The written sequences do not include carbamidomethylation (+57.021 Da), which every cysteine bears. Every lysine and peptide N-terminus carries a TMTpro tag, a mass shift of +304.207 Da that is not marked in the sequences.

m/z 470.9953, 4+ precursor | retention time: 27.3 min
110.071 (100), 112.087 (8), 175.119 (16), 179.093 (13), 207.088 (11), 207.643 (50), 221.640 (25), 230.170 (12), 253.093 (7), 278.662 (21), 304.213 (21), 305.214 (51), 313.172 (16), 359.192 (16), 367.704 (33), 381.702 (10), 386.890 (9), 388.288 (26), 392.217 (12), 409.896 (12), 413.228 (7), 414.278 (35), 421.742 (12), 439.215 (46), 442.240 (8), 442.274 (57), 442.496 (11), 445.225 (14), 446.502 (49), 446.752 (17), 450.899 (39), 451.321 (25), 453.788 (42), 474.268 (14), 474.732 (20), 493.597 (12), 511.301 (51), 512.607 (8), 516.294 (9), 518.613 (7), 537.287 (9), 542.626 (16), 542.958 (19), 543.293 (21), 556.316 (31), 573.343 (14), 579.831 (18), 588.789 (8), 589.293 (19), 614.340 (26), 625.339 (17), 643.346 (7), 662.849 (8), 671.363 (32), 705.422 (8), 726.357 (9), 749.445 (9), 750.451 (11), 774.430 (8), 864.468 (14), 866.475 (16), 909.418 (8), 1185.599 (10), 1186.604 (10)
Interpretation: HNS[Phospho]HDALDRK (prob. 0.99)
Formula: C64[13C]14H128N21[15N]4O26P
Monoisotopic mass: 1879.9551 Da
Matched intensity: 58%
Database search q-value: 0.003
From protein: Sciellin (SCEL, O95171)
Residues: 66-75
Species: Homo sapiens
Observed mass: 1879.952 Da
Matched peaks: 451.321 y(1), 304.213 y(2)++, 453.788 y(5)++, 511.301 y(6)++, 579.831 y(7)++, 386.890 y(7)+++, 442.274 b(1), 221.640 b(1)++, 556.316 b(2), 278.662 b(2)++, 705.422 y(3)-NH3, 614.340 y(8)-H3PO4++, 671.363 y(9)-H3PO4++, 625.339 b(3)-H3PO4, 313.172 b(3)-H3PO4++, 381.702 b(4)-H3PO4++, 439.215 b(5)-H3PO4++, 474.732 b(6)-H3PO4++, 588.789 b(8)-H3PO4++, 414.278 a(1), 446.502 precursor-H3PO4++++, 253.093 int(HD), 110.071 imm H, 112.087 imm R-NH3, 305.214 intact tag, 446.752 precursor-H3PO4++++ 13C

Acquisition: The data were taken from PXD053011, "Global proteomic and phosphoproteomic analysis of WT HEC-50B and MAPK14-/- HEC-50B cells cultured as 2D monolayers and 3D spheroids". Sample source (organism): Homo sapiens. Sample details: strain: HEC-50B; material: cells; time: 12 days culture; extract: phosphopeptides (Fe-NTA enrichment); mixed conditions: wild type and MAPK14 knockout, 2D monolayer and 3D spheroid; fraction: 1. The proteins had been digested by trypsin. The measurements used Orbitrap Exploris 480 as the mass spectrometer and HCD for fragmentation.